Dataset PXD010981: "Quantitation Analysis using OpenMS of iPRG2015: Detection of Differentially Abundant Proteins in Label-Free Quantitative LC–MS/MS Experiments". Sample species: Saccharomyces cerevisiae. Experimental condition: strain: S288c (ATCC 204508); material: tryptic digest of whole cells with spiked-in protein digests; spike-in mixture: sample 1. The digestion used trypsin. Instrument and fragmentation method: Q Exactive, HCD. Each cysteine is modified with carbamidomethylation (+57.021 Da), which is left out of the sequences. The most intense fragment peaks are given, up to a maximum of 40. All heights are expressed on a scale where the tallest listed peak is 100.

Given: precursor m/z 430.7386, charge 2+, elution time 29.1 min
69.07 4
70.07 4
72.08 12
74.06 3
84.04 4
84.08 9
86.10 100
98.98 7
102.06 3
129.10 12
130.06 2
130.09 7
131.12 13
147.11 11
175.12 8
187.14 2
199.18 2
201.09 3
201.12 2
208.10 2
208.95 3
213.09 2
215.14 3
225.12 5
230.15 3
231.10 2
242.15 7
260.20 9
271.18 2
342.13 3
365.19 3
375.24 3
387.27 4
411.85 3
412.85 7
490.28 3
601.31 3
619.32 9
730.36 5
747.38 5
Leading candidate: IQETELK
ID confidence: secure
Matched intensity: 69% | Bond coverage: 5 of 6 | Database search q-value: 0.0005 | Protein match: 26S proteasome regulatory subunit 8 homolog (RPT6, Q01939) | Measured neutral mass: 859.463 Da | Residues the ladder does not order: T4-E5
What each peak is:
  74.06 Imm-T
  84.04 Imm-E-18
  84.08 Imm-K-17
  86.10 Imm-L/I
  102.06 Imm-E
  129.10 y1-18
  130.09 y1-17
  147.11 y1
  213.09 int. ET-18
  225.12 b2-17
  231.10 int. ET
  242.15 b2
  260.20 y2
  365.19 y6-18^2+
  490.28 y4
  601.31 y5-18
  619.32 y5
  730.36 y6-17
  747.38 y6